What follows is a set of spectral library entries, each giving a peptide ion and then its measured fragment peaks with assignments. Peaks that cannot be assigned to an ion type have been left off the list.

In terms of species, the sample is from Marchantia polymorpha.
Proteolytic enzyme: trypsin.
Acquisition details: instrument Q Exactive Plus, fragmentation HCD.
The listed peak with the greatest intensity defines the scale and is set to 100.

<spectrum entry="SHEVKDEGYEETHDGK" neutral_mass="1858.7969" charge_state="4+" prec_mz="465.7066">
<peakList>
<peak mz="129.102" intensity="100" ann="y1-H2O"/>
<peak mz="225.098" intensity="75" ann="b2"/>
<peak mz="136.076" intensity="52" ann="imm. Y"/>
<peak mz="110.071" intensity="43" ann="imm. H"/>
<peak mz="354.140" intensity="41" ann="b3"/>
<peak mz="102.055" intensity="37" ann="imm. E"/>
<peak mz="204.134" intensity="35" ann="y2"/>
<peak mz="443.948" intensity="29" ann="y15 4+"/>
<peak mz="456.217" intensity="23" ann="y4"/>
<peak mz="193.097" intensity="23" ann="GY-CO internal"/>
<peak mz="279.137" intensity="23" ann="y5 2+"/>
<peak mz="319.160" intensity="19" ann="y3"/>
<peak mz="228.613" intensity="18" ann="y4 2+"/>
<peak mz="453.208" intensity="18" ann="b4"/>
<peak mz="444.199" intensity="18" ann="y15 4+ 13C"/>
<peak mz="815.350" intensity="17" ann="y7"/>
<peak mz="461.453" intensity="16" ann="prec-NH3 4+"/>
<peak mz="518.222" intensity="15" ann="y9 2+"/>
<peak mz="686.309" intensity="14" ann="y6"/>
<peak mz="399.173" intensity="14" ann="y7-H2O 2+"/>
<peak mz="557.266" intensity="14" ann="y5"/>
<peak mz="348.669" intensity="14" ann="b6 2+"/>
<peak mz="197.103" intensity="13" ann="a2"/>
<peak mz="461.203" intensity="13" ann="prec-H2O 4+"/>
<peak mz="147.113" intensity="13" ann="y1"/>
<peak mz="552.896" intensity="12" ann="b14 3+"/>
<peak mz="573.743" intensity="10" ann="y10-H2O 2+"/>
<peak mz="245.077" intensity="9" ann="DE internal"/>
<peak mz="217.081" intensity="9" ann="DE-CO internal"/>
<peak mz="253.092" intensity="8" ann="HD internal"/>
<peak mz="339.664" intensity="8" ann="b6-H2O 2+"/>
<peak mz="652.279" intensity="8" ann="b11 2+"/>
<peak mz="221.091" intensity="8" ann="GY internal"/>
<peak mz="130.087" intensity="8" ann="y1-NH3"/>
<peak mz="587.752" intensity="7" ann="b10 2+"/>
<peak mz="334.653" intensity="7" ann="y6-H2O 2+"/>
<peak mz="502.894" intensity="7" ann="y13 3+"/>
<peak mz="408.178" intensity="6" ann="y7 2+"/>
<peak mz="668.295" intensity="6" ann="y6-H2O"/>
<peak mz="523.228" intensity="6" ann="b9 2+"/>
<peak mz="239.113" intensity="6" ann="TH internal"/>
<peak mz="797.337" intensity="6" ann="y7-H2O"/>
<peak mz="489.709" intensity="6" ann="y8 2+"/>
</peakList>
</spectrum>
Chance of being right: 99%

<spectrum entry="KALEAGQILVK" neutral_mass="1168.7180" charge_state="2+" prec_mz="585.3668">
<peakList>
<peak mz="129.102" intensity="100" ann="y1-H2O"/>
<peak mz="147.112" intensity="36" ann="y1"/>
<peak mz="1041.624" intensity="29" ann="y10"/>
<peak mz="970.591" intensity="27" ann="y9"/>
<peak mz="811.465" intensity="25" ann="b8"/>
<peak mz="246.181" intensity="22" ann="y2"/>
<peak mz="728.464" intensity="22" ann="y7"/>
<peak mz="857.506" intensity="21" ann="y8"/>
<peak mz="924.555" intensity="17" ann="b9"/>
<peak mz="200.139" intensity="15" ann="b2"/>
<peak mz="576.854" intensity="15" ann="prec-NH3 2+"/>
<peak mz="698.383" intensity="14" ann="b7"/>
<peak mz="130.086" intensity="14" ann="y1-NH3"/>
<peak mz="657.428" intensity="10" ann="y6"/>
<peak mz="183.111" intensity="9" ann="b2-NH3"/>
<peak mz="359.264" intensity="9" ann="y3"/>
<peak mz="182.129" intensity="8" ann="b2-H2O"/>
<peak mz="101.107" intensity="7" ann="a1"/>
<peak mz="1023.612" intensity="7" ann="b10"/>
<peak mz="313.222" intensity="7" ann="b3"/>
<peak mz="157.133" intensity="7" ann="AL-CO internal"/>
<peak mz="295.212" intensity="6" ann="b3-H2O"/>
<peak mz="102.055" intensity="4" ann="imm. E"/>
<peak mz="442.265" intensity="4" ann="b4"/>
<peak mz="228.171" intensity="4" ann="y2-H2O"/>
<peak mz="349.694" intensity="4" ann="b7 2+"/>
<peak mz="185.129" intensity="4" ann="AL internal"/>
<peak mz="472.347" intensity="4" ann="y4"/>
<peak mz="513.303" intensity="4" ann="b5"/>
<peak mz="158.092" intensity="4" ann="GQ-CO internal"/>
<peak mz="186.087" intensity="3" ann="GQ internal"/>
<peak mz="101.071" intensity="3" ann="imm. Q"/>
</peakList>
</spectrum>
Chance of being right: 99%

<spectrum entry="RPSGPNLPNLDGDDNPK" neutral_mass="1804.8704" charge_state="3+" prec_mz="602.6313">
<peakList>
<peak mz="722.394" intensity="100" ann="b7"/>
<peak mz="609.309" intensity="100" ann="b6"/>
<peak mz="694.396" intensity="89" ann="a7"/>
<peak mz="760.309" intensity="59" ann="y7"/>
<peak mz="129.102" intensity="48" ann="y1-H2O"/>
<peak mz="645.284" intensity="43" ann="y6"/>
<peak mz="542.749" intensity="38" ann="y10 2+"/>
<peak mz="1084.492" intensity="38" ann="y10"/>
<peak mz="244.165" intensity="36" ann="y2"/>
<peak mz="361.700" intensity="29" ann="b7 2+"/>
<peak mz="987.438" intensity="28" ann="y9"/>
<peak mz="147.112" intensity="28" ann="y1"/>
<peak mz="873.395" intensity="27" ann="y8"/>
<peak mz="933.490" intensity="20" ann="b9"/>
<peak mz="130.086" intensity="20" ann="y1-NH3"/>
<peak mz="534.234" intensity="16" ann="y10-NH3 2+"/>
<peak mz="473.232" intensity="16" ann="y4"/>
<peak mz="358.207" intensity="14" ann="y3"/>
<peak mz="1067.455" intensity="13" ann="y10-NH3"/>
<peak mz="398.213" intensity="12" ann="b4"/>
<peak mz="581.313" intensity="10" ann="a6"/>
</peakList>
</spectrum>
Chance of being right: 99%

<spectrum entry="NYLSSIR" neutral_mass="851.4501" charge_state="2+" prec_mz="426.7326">
<peakList>
<peak mz="575.350" intensity="100" ann="y5"/>
<peak mz="250.118" intensity="90" ann="a2"/>
<peak mz="462.266" intensity="77" ann="y4"/>
<peak mz="136.075" intensity="75" ann="imm. Y"/>
<peak mz="175.118" intensity="30" ann="y1"/>
<peak mz="278.112" intensity="16" ann="b2"/>
<peak mz="173.128" intensity="10" ann="LS-CO internal"/>
<peak mz="201.123" intensity="9" ann="LS internal"/>
<peak mz="375.236" intensity="9" ann="y3"/>
<peak mz="391.196" intensity="8" ann="b3"/>
<peak mz="738.410" intensity="8" ann="y6"/>
<peak mz="288.202" intensity="5" ann="y2"/>
<peak mz="261.086" intensity="5" ann="b2-NH3"/>
<peak mz="158.092" intensity="5" ann="y1-NH3"/>
<peak mz="557.338" intensity="4" ann="y5-H2O"/>
<peak mz="374.170" intensity="4" ann="b3-NH3"/>
<peak mz="418.215" intensity="4" ann="prec-NH3 2+"/>
</peakList>
</spectrum>
Chance of being right: 99%

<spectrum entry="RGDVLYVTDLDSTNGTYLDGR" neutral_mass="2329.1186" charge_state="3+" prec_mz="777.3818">
<peakList>
<peak mz="704.372" intensity="100" ann="b6"/>
<peak mz="1019.514" intensity="76" ann="b9"/>
<peak mz="232.140" intensity="65" ann="y2"/>
<peak mz="803.440" intensity="65" ann="b7"/>
<peak mz="541.309" intensity="51" ann="b5"/>
<peak mz="781.383" intensity="51" ann="y7"/>
<peak mz="895.425" intensity="44" ann="y8"/>
<peak mz="136.076" intensity="36" ann="imm. Y"/>
<peak mz="1198.536" intensity="30" ann="y11"/>
<peak mz="623.314" intensity="30" ann="y5"/>
<peak mz="1083.505" intensity="27" ann="y10"/>
<peak mz="347.167" intensity="25" ann="y3"/>
<peak mz="1247.623" intensity="24" ann="b11"/>
<peak mz="996.474" intensity="22" ann="y9"/>
<peak mz="460.252" intensity="21" ann="y4"/>
<peak mz="402.224" intensity="19" ann="b7 2+"/>
<peak mz="904.487" intensity="18" ann="b8"/>
<peak mz="445.193" intensity="17" ann="TDLD internal"/>
<peak mz="724.361" intensity="17" ann="y6"/>
<peak mz="217.082" intensity="16" ann="TD internal"/>
<peak mz="775.445" intensity="15" ann="a7"/>
<peak mz="443.743" intensity="15" ann="b8-H2O 2+"/>
<peak mz="1132.599" intensity="14" ann="b10"/>
<peak mz="1181.509" intensity="12" ann="y11-NH3"/>
<peak mz="201.123" intensity="12" ann="VT internal"/>
<peak mz="229.118" intensity="12" ann="DL internal"/>
<peak mz="878.401" intensity="11" ann="y8-NH3"/>
<peak mz="452.748" intensity="11" ann="b8 2+"/>
<peak mz="352.690" intensity="11" ann="b6 2+"/>
<peak mz="329.155" intensity="9" ann="b3"/>
<peak mz="428.225" intensity="9" ann="b4"/>
<peak mz="676.376" intensity="9" ann="a6"/>
<peak mz="316.150" intensity="8" ann="VTD internal"/>
<peak mz="175.119" intensity="8" ann="y1"/>
<peak mz="1180.524" intensity="8" ann="y11-H2O"/>
<peak mz="298.139" intensity="7" ann="VTD-H2O internal"/>
<peak mz="249.159" intensity="7" ann="LY-CO internal"/>
<peak mz="344.146" intensity="7" ann="DLD internal"/>
<peak mz="979.449" intensity="7" ann="y9-NH3"/>
<peak mz="171.076" intensity="7" ann="ST-H2O internal"/>
<peak mz="189.087" intensity="6" ann="ST internal"/>
<peak mz="1316.640" intensity="6" ann="b12-H2O"/>
<peak mz="803.887" intensity="6" ann="b15 2+"/>
<peak mz="763.378" intensity="5" ann="y7-H2O"/>
<peak mz="183.113" intensity="5" ann="VT-H2O internal"/>
<peak mz="330.168" intensity="5" ann="TDL internal"/>
<peak mz="877.414" intensity="5" ann="y8-H2O"/>
<peak mz="1065.495" intensity="5" ann="y10-H2O"/>
<peak mz="501.256" intensity="5" ann="b9-H2O 2+"/>
<peak mz="1527.691" intensity="5" ann="y14"/>
<peak mz="1426.648" intensity="5" ann="y13"/>
<peak mz="277.154" intensity="4" ann="LY internal"/>
<peak mz="1311.623" intensity="4" ann="y12"/>
</peakList>
</spectrum>
Chance of being right: 99%

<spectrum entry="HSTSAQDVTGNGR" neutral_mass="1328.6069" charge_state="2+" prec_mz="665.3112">
<peakList>
<peak mz="110.071" intensity="100" ann="imm. H"/>
<peak mz="656.304" intensity="71" ann="prec-H2O 2+"/>
<peak mz="225.098" intensity="58" ann="b2"/>
<peak mz="1105.522" intensity="47" ann="y11"/>
<peak mz="1192.547" intensity="43" ann="y12"/>
<peak mz="1004.474" intensity="21" ann="y10"/>
<peak mz="207.087" intensity="21" ann="b2-H2O"/>
<peak mz="603.325" intensity="15" ann="y6"/>
<peak mz="846.395" intensity="11" ann="y8"/>
<peak mz="1087.493" intensity="11" ann="y11-H2O"/>
<peak mz="917.438" intensity="10" ann="y9"/>
<peak mz="718.346" intensity="9" ann="y7"/>
<peak mz="197.103" intensity="7" ann="a2"/>
<peak mz="175.119" intensity="7" ann="y1"/>
<peak mz="504.253" intensity="7" ann="y5"/>
<peak mz="1174.532" intensity="7" ann="y12-H2O"/>
<peak mz="403.207" intensity="7" ann="y4"/>
<peak mz="308.135" intensity="5" ann="b3-H2O"/>
<peak mz="727.296" intensity="5" ann="b7"/>
<peak mz="112.087" intensity="4" ann="imm. R-NH3"/>
<peak mz="326.146" intensity="4" ann="b3"/>
<peak mz="395.167" intensity="4" ann="b4-H2O"/>
</peakList>
</spectrum>
Chance of being right: 99%